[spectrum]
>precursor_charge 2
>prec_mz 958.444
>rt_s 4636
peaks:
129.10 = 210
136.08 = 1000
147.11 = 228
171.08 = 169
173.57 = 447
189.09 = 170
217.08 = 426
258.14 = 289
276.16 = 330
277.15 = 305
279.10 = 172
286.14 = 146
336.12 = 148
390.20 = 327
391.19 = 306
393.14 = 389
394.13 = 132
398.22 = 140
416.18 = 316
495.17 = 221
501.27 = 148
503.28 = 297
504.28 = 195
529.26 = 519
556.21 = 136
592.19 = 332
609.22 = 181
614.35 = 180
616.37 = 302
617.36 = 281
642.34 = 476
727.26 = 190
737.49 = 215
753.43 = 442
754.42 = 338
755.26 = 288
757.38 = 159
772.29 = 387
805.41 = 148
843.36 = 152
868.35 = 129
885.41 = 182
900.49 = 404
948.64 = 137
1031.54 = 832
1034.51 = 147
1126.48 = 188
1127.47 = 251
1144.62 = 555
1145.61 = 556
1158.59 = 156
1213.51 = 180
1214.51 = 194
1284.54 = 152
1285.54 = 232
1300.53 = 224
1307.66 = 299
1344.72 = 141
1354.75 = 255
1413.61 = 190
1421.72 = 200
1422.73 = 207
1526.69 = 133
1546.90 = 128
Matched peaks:
y1	147.11
y2	276.16
y3	390.20
y4	503.28
y5	616.37
y6	753.43
y7	900.49
y8	1031.54
y9	1144.62
y11	1421.72
b2	217.08
b4	495.17
b5	609.22
b6	772.29
b10	1300.53
b11	1413.61
b12	1526.69
y1-H2O	129.10
y2-H2O	258.14
b5-NH3	592.19
b6-NH3	755.26
b7-NH3	868.35
a2	189.09
YI internal	277.15
DY internal	279.10
YDN internal	393.14
FHL internal	398.22
MFH internal	416.18
IMFH internal	529.26
YDNY internal	556.21
imm Y	136.08
y9 13C	1145.61
y11 13C	1422.73
Ranking: {"TDYDNYIMFHLINEK": "firm"}
Explained intensity: 63% | Bond coverage: 12 of 14 | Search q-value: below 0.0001 | Measured neutral mass: 1914.873 Da | Stretches of unproven order: T1-D2, Y3-D4

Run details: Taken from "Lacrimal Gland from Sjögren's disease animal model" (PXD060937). The sample material stems from Mus musculus. Sample details: material: lacrimal gland; strain: BALB/c; health: healthy control; time: 38 weeks of age; extract: urea lysate, S-Trap tryptic digest. The enzyme used for digestion was trypsin. Mass spectrometer Orbitrap Fusion ETD, fragmentation HCD.